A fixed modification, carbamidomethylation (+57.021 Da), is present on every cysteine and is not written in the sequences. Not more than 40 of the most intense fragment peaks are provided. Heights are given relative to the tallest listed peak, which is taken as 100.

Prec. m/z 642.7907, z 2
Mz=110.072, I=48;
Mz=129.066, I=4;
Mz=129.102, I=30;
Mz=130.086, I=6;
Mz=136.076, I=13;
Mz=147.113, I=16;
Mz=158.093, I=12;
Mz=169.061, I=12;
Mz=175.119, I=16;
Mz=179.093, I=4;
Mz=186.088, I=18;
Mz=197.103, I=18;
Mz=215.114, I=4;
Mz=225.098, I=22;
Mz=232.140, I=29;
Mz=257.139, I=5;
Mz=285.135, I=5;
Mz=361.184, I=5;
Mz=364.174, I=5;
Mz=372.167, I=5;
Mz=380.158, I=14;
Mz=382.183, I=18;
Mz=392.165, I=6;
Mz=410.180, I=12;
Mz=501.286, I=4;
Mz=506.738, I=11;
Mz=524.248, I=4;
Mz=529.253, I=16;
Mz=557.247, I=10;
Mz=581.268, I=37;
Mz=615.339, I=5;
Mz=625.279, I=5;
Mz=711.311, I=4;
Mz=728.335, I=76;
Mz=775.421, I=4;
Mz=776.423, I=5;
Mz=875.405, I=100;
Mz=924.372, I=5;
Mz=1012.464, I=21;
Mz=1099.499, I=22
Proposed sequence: GQSHFFGYEGR
Match confidence: 99%
Competing matches: none
Elemental formula: C58H77N17O17
Calculated monoisotopic mass: 1283.5683 Da
Mass error: -1.2 ppm
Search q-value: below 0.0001
Residues whose order the peaks leave open: G1-Q2
Ion assignments: 875.405 [y7] | 728.335 [y6] | 110.072 [immonium H] | 581.268 [y5] | 232.140 [y2] | 1099.499 [y9] | 225.098 [internal-SH] | 1012.464 [y8] | 197.103 [internal-SH-CO] | 382.183 [a4] | 186.088 [b2] | 175.119 [y1] | 529.253 [a5] | 136.076 [immonium Y] | 410.180 [b4] | 169.061 [b2-NH3] | 158.093 [a2] | 506.738 [y8(2+)] | 557.247 [b5] | 392.165 [b4-H2O] | 257.139 [internal-HF-CO] | 372.167 [b7-H2O(2+)] | 285.135 [internal-HF] | 361.184 [y3] | 524.248 [y4] | 215.114 [y2-NH3] | 711.311 [y6-NH3]

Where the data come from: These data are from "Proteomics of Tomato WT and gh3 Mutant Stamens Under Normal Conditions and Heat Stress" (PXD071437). This one is from Solanum lycopersicum. Protein digestion was performed with trypsin. The mass spectrometer used for acquisition was Q Exactive.